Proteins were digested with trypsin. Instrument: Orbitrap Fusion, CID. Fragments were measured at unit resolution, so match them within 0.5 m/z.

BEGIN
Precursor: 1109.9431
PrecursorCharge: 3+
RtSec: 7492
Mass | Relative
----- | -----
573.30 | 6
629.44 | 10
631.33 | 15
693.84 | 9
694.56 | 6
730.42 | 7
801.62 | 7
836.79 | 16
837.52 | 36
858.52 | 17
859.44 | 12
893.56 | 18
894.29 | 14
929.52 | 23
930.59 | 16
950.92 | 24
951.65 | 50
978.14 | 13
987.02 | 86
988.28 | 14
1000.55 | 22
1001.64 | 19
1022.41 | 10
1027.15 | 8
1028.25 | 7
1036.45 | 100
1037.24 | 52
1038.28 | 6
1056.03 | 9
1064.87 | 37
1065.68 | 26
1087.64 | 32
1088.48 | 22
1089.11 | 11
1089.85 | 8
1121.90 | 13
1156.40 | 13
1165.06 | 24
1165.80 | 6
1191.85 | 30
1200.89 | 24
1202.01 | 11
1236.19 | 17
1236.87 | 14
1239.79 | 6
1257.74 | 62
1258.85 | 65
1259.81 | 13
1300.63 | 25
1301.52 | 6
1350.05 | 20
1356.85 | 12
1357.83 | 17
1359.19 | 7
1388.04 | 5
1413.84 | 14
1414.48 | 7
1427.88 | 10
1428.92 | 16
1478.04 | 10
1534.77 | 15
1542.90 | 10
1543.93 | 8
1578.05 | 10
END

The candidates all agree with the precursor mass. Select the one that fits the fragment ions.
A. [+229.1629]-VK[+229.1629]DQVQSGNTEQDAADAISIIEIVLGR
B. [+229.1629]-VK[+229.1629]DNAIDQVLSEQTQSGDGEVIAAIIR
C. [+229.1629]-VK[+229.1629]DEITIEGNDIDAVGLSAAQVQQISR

(C)

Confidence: 99%
What each peak is: 1036.45 = b15^2 or y20^2, 987.02 = b14^2, 1257.74 = y12, 1064.87 = b16^2, 1087.64 = y10, 1165.06 = b18^2, 950.92 = b13^2, 929.52 = y8, 1088.48 = y10 isotope, 1000.55 = y9, 893.56 = b12^2, 858.52 = y7, 631.33 = y5, 1356.85 = y13, 859.44 = y7 isotope, 1427.88 = y14, 629.44 = b7^2 or y12^2, 1542.90 = y15, 1543.93 = y15 isotope, 730.42 = y6, 801.62 = b3